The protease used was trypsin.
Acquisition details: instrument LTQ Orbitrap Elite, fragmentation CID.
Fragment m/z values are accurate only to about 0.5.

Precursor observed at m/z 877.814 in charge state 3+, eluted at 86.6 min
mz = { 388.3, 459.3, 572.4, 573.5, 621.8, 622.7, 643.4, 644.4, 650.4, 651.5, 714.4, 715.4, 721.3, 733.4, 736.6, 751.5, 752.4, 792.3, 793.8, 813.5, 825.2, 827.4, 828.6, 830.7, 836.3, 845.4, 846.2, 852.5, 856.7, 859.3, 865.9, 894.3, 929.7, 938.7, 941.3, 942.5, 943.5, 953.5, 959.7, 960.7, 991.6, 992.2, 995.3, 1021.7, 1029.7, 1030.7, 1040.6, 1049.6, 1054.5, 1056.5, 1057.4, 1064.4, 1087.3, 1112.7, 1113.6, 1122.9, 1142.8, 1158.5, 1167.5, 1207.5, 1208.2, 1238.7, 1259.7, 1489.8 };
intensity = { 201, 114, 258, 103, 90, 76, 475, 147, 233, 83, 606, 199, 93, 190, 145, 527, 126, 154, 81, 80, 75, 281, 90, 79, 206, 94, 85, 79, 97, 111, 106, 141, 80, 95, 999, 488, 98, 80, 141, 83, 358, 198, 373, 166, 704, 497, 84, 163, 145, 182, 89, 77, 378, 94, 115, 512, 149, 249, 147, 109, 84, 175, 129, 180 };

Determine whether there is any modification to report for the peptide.
None to report.

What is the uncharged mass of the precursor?
The neutral mass is 2630.420 Da, from (m/z − 1.00728) × 3.

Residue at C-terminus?
It is lysine (K).

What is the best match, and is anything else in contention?
* LFFLETPSNPLTEISDIAAIAAVAK [almost certain]

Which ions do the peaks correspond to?
388.3 is y_4, 459.3 is y_5, 572.4 is y_6, 573.5 is y_6 M+1, 643.4 is y_7, 644.4 is y_7 M+1, 650.4 is b_5, 651.5 is b_5 M+1, 714.4 is y_8, 715.4 is y_8 M+1, 733.4 is b_6-18, 736.6 is b_13-18^2, 751.5 is b_6, 752.4 is b_6 M+1, 792.3 is y_16^2, 845.4 is b_15^2, 941.3 is y_19^2, 942.5 is y_10, 943.5 is y_10 M+1, 959.7 is b_17^2, 991.6 is y_20^2, 995.3 is b_18^2, 1029.7 is y_11, 1049.6 is b_9, 1056.5 is y_21^2, 1087.3 is b_20^2, 1112.7 is y_22^2, 1113.6 is b_21-18^2, 1122.9 is b_21^2, 1142.8 is y_12, 1158.5 is b_22^2, 1259.7 is b_11, 1489.8 is b_13

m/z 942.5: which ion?
That's y_10 at m/z 942.5, in other words the last 10 residues (DIAAIAAVAK), charge 1+.

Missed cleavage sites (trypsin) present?
No, none.

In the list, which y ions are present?
y4, y5, y6, y7, y8, y10, y11, y12, y16, y19, y20, y21 and y22.